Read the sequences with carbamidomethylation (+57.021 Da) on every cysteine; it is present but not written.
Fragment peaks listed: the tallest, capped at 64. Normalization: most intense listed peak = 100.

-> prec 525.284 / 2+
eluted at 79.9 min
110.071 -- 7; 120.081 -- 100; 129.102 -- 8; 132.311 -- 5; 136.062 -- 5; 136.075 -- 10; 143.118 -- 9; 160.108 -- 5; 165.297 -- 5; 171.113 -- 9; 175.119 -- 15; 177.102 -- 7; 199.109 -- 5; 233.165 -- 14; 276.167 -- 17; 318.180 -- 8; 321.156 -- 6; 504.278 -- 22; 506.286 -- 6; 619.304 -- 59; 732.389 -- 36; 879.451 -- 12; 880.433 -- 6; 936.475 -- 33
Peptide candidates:
- LGFIDVETR, 99%
Modified residues: none | Elemental formula: C47H76N12O15 | Intensity explained: 78% | Cleavages seen: 7 of 8 | Protein: 3-dehydroquinate synthase (aroB, Q1LI88) | Location: 282-290 | Taxon: Cupriavidus metallidurans | Neutral mass: 1048.553 Da | Order not fixed by the main ion series: V6-E7
Ions assigned:
110.071 -- 7 "unknown"; 120.081 -- 100 "imm. F"; 129.102 -- 8 "unknown"; 132.311 -- 5 "unknown"; 136.062 -- 5 "unknown"; 136.075 -- 10 "unknown"; 143.118 -- 9 "a2"; 160.108 -- 5 "unknown"; 165.297 -- 5 "unknown"; 171.113 -- 9 "b2"; 175.119 -- 15 "y1"; 177.102 -- 7 "unknown"; 199.109 -- 5 "unknown"; 233.165 -- 14 "unknown"; 276.167 -- 17 "y2"; 318.180 -- 8 "b3"; 321.156 -- 6 "unknown"; 504.278 -- 22 "y4"; 506.286 -- 6 "unknown"; 619.304 -- 59 "y5"; 732.389 -- 36 "y6"; 879.451 -- 12 "y7"; 880.433 -- 6 "unknown"; 936.475 -- 33 "y8"

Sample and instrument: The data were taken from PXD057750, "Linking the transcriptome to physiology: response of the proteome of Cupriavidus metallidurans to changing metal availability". Species sampled: Cupriavidus metallidurans CH34. Recorded for this sample: medium: Tris-buffered mineral salt medium with sodium gluconate. Proteolytic enzyme: trypsin. Recorded with HCD fragmentation (instrument: Orbitrap Exploris 480).